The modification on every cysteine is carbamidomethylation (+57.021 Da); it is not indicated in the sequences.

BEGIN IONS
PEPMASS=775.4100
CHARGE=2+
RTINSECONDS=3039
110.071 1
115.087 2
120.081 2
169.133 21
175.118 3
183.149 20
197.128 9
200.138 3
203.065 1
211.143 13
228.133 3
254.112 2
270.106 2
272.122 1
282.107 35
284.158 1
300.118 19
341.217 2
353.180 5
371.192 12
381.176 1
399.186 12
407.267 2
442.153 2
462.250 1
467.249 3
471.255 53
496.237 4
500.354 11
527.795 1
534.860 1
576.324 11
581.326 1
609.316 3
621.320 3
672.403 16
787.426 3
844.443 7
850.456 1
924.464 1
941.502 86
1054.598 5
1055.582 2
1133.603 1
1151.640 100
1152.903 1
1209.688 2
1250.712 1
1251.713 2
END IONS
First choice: [+42.0106]-CPVPLPGDGDLLVR (prob. 0.90)
PTMs: acetylation on the N-terminus; Theoretical neutral mass: 1548.7970 Da; Bonds covered: 9 of 13; Organism: Homo sapiens; Measured neutral mass: 1548.805 Da; Stretches of unproven order: C1-P2, G9-D10, L11-V13
Ions assigned: [(169.133, "PV-CO internal"), (175.118, "y1"), (183.149, "PL-CO internal"), (197.128, "PV internal"), (211.143, "PL internal"), (270.106, "PGD internal"), (407.267, "PVPL internal"), (442.153, "PGDGD internal"), (462.250, "y9-H2O(2+)"), (471.255, "y9(2+)"), (500.354, "y4"), (527.795, "y10(2+)"), (576.324, "y11(2+)"), (609.316, "b5"), (672.403, "y6"), (787.426, "y7"), (844.443, "y8"), (924.464, "y9-NH3"), (941.502, "y9"), (1054.598, "y10"), (1151.640, "y11"), (1250.712, "y12")]

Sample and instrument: The sample was obtained from Homo sapiens. Method used for fragmentation: HCD.